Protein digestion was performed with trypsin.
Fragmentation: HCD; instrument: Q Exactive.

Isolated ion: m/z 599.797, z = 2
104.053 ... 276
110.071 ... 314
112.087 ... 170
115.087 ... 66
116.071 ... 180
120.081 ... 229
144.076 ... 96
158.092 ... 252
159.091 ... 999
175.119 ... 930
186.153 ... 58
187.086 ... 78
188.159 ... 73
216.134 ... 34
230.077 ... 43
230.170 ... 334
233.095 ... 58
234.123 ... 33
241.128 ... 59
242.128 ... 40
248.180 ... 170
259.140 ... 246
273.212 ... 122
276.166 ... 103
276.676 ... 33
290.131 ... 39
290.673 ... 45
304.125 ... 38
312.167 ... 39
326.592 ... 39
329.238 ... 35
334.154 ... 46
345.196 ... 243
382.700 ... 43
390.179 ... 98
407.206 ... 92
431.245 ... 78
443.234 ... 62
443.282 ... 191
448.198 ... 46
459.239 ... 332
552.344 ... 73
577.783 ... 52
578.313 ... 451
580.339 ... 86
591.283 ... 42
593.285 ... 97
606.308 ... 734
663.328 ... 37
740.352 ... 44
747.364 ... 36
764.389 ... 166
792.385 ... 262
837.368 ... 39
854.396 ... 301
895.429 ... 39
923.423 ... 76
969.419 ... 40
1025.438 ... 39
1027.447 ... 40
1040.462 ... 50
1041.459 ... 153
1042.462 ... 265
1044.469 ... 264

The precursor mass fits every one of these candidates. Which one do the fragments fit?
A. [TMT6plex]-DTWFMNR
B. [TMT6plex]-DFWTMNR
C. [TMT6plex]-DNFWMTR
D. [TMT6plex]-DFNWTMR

C. In terms of matched b and y ions, the counts are 3 for A, 3 for B, 11 for C and 7 for D.

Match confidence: firm
Labelled peaks: 104.053 (immonium M), 112.087 (immonium R-NH3), 120.081 (immonium F), 158.092 (y(1)-NH3), 159.091 (immonium W), 175.119 (y(1)), 230.170 (cleaved tag), 233.095 (int(MT)), 259.140 (y(2)-NH3), 276.166 (y(2)), 334.154 (int(FW)), 345.196 (b(1)), 390.179 (y(3)-NH3), 407.206 (y(3)), 431.245 (a(2)), 448.198 (int(NFW)), 459.239 (b(2)), 578.313 (a(3)), 591.283 (p-NH3++), 593.285 (y(4)), 606.308 (b(3)), 740.352 (y(5)), 764.389 (a(4)), 792.385 (b(4)), 837.368 (y(6)-NH3), 854.396 (y(6)), 895.429 (a(5)), 923.423 (b(5))